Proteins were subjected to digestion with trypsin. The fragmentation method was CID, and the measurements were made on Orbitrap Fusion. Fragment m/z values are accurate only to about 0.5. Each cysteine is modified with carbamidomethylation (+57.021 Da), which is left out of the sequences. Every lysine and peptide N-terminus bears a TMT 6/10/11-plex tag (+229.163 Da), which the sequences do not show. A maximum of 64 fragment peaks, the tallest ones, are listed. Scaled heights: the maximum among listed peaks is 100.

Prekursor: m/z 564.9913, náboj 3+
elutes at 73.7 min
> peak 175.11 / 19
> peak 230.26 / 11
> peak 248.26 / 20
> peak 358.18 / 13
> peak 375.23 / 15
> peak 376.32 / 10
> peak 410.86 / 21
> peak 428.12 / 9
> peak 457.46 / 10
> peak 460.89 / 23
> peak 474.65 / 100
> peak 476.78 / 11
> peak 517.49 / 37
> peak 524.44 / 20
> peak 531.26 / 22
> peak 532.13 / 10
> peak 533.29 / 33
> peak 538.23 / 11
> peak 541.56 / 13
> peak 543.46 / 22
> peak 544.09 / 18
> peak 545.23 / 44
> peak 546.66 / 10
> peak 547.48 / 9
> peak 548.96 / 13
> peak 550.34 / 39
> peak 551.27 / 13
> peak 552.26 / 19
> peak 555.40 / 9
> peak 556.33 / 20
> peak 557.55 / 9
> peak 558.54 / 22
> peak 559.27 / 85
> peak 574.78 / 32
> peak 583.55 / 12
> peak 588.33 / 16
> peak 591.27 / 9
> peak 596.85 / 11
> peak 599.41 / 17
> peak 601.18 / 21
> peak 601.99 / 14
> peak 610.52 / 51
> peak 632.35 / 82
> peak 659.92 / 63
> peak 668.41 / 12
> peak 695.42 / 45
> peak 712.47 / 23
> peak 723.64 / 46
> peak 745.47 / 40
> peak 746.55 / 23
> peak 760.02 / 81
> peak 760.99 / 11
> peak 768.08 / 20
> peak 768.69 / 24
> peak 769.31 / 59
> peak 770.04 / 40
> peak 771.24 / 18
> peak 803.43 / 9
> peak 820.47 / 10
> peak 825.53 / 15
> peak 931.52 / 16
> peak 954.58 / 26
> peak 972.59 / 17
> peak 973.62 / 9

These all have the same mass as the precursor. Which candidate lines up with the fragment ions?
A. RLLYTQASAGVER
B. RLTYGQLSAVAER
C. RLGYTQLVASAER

Option B.

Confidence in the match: high, 99%
Labelled peaks:
  175.11 y1
  358.18 y3-NH3 or a1
  375.23 y3
  410.86 b5++
  531.26 b7++
  545.23 y5
  559.27 precursor-H2O+++
  574.78 b8++
  610.52 b9++
  632.35 y6
  659.92 b10++
  695.42 b11++
  745.47 y7
  746.55 y7 13C
  760.02 b12++
  803.43 b5-NH3
  820.47 b5